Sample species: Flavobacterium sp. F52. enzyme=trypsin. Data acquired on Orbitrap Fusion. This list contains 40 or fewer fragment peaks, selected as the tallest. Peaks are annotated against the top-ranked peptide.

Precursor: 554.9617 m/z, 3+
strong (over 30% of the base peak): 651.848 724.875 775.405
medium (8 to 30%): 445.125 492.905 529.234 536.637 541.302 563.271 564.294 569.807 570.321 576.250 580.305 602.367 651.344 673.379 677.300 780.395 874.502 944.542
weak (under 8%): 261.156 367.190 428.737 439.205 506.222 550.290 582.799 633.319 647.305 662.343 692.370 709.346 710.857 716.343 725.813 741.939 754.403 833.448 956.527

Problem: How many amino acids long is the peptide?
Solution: A total of 16 residues.

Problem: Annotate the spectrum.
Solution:
261.156: y3 +GGK
673.379: y7
944.542: y10 +ASL
541.302: y11^2+ +H
569.807: y12^2+ +G
651.344: y13^2+ +Y
724.875: y14^2+ +F
775.405: y15^2+ +T
439.205: b8^2+
428.737: y9-17^2+

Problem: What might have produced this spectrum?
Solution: ITFYGHASLAIEVGGK - 0.90